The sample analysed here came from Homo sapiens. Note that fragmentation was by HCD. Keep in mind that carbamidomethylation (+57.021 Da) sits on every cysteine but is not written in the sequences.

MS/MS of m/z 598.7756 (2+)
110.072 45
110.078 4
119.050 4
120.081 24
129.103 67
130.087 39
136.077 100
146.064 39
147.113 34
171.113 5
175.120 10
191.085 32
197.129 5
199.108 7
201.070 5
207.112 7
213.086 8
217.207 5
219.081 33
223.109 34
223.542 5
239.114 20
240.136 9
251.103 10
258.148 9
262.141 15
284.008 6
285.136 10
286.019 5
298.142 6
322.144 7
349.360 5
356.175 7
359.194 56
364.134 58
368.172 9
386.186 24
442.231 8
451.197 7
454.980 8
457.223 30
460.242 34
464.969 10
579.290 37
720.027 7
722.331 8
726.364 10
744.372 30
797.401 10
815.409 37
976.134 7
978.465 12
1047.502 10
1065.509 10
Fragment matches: 110.072 is immonium H | 120.081 is immonium F | 129.103 is y1-H2O | 130.087 is y1-NH3 | 136.077 is immonium Y | 147.113 is y1 | 171.113 is int. TP-CO | 191.085 is a2 | 199.108 is int. TP | 201.070 is b2-H2O | 213.086 is int. PD | 219.081 is b2 | 223.109 is int. SY-CO | 239.114 is int. HT | 251.103 is int. SY | 262.141 is y2 | 285.136 is int. FH | 322.144 is int. SYA | 356.175 is int. AFH | 359.194 is y3 | 364.134 is b3-H2O | 368.172 is int. FHT-H2O | 386.186 is int. FHT | 442.231 is y4-H2O | 451.197 is int. HTPD | 457.223 is int. AFHT | 460.242 is y4 | 579.290 is y5-H2O | 726.364 is y6-H2O | 744.372 is y6 | 797.401 is y7-H2O | 815.409 is y7 | 978.465 is y8 | 1047.502 is y9-H2O | 1065.509 is y9
Proposed peptides: {"MSYAFHTPDK": 0.99}
Modifications: none | Intensity explained: 85% | Backbone bonds with an ion: 8 of 9 | Protein match: Beta-adrenergic receptor kinase 1 (GRK2, P25098) | Position in protein: 257-266 | Precursor neutral mass: 1195.537 Da | Order taken from the database: F5-H6